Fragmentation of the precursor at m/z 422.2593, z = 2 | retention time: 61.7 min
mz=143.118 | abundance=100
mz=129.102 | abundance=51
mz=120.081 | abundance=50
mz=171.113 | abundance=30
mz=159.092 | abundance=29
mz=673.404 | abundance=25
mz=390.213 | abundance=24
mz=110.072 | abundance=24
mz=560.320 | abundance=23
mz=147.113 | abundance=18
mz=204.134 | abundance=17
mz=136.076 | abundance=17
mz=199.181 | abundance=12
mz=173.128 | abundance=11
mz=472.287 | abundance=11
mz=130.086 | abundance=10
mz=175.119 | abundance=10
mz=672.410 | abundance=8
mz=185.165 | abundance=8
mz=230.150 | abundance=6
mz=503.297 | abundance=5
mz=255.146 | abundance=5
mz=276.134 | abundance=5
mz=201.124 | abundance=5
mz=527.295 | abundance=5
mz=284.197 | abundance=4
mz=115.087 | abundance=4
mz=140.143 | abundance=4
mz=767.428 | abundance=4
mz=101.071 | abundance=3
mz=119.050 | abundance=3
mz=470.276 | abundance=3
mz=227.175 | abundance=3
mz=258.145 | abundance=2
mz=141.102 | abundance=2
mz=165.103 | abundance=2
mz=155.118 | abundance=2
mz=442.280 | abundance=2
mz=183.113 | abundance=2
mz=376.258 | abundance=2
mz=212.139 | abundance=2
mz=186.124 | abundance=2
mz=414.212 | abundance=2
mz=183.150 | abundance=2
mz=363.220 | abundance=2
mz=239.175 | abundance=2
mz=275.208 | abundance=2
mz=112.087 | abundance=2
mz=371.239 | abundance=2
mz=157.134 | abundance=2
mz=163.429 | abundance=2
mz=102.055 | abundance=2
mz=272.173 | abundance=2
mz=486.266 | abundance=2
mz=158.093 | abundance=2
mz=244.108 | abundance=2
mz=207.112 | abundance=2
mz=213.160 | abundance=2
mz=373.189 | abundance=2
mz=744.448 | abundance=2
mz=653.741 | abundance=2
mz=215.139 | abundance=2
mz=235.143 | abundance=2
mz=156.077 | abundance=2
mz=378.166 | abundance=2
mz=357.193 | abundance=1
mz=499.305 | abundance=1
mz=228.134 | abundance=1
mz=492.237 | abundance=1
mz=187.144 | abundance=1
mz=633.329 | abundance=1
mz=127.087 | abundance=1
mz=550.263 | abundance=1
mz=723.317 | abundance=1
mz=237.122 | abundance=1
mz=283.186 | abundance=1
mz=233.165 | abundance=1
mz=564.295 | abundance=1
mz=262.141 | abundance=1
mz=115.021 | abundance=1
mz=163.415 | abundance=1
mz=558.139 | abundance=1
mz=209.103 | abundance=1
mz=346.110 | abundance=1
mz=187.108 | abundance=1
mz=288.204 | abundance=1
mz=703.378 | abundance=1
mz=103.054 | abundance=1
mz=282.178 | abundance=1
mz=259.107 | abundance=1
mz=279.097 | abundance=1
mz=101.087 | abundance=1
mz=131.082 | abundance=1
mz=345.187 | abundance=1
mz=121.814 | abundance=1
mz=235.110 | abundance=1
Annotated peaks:
m/z 129.102: y1-H2O
m/z 130.086: y1-NH3
m/z 143.118: a2
m/z 147.113: y1
m/z 159.092: imm. W
m/z 171.113: b2
m/z 185.165: internal VL-CO
m/z 186.124: y2-H2O
m/z 187.108: y2-NH3
m/z 204.134: y2
m/z 213.160: internal VL
m/z 244.108: internal WG
m/z 284.197: b3
m/z 357.193: internal GLW
m/z 373.189: y3-NH3
m/z 390.213: y3
m/z 414.212: internal GLWG
m/z 470.276: internal LGLW
m/z 486.266: y4-NH3
m/z 503.297: y4
m/z 560.320: y5
m/z 673.404: y6
Call: AVLGLWGK - 0.99
PTMs: none; Theoretical neutral mass: 842.5014 Da; Intensity explained: 56%; Bonds covered: 6 of 7; Termini: one end was not made by the enzyme; Stretches of unproven order: A1-V2

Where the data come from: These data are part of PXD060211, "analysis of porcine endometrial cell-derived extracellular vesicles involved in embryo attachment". The sample comes from Sus scrofa domesticus. Sample conditions: strain: primary endometrial cells; material: extracellular vesicles from cell culture medium; medium: DMEM without fetal bovine serum. Digestion was done with trypsin. The measurements were made on Q Exactive.